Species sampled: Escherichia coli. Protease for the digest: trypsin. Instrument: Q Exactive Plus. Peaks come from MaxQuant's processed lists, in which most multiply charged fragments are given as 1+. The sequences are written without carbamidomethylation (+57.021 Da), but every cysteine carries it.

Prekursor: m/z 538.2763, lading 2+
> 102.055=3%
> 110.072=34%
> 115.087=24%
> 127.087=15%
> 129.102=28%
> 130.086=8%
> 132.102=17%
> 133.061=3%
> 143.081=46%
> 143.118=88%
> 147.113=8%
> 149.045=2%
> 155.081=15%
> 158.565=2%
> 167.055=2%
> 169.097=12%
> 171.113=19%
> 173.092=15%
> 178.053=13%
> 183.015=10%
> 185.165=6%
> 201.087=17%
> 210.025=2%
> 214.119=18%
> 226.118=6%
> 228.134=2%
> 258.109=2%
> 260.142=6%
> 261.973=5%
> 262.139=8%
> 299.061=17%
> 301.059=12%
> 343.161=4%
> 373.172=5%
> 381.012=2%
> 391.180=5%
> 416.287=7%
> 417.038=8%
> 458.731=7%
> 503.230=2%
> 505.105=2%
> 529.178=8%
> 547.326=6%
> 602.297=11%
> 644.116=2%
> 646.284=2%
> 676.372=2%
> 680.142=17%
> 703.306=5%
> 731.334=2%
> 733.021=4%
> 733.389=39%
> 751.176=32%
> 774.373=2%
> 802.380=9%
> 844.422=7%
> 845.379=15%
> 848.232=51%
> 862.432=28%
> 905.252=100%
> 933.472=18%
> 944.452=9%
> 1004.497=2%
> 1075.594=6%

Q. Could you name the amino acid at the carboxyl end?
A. It is leucine or isoleucine (L/I).

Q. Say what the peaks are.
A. [(132.102, "y1"), (416.287, "y4"), (547.326, "y5"), (676.372, "y6"), (733.389, "y7"), (862.432, "y8"), (933.472, "y9"), (143.081, "b2"), (214.119, "b3"), (343.161, "b4"), (845.379, "b9"), (944.452, "b10"), (844.422, "y8-H2O"), (458.731, "y9-NH3(2+)"), (115.087, "a2"), (258.109, "int AEG"), (102.055, "imm. E")]

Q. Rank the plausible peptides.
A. {"AAAEGEMKGVL": "confident"}

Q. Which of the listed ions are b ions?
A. b2, b3, b4, b9 and b10.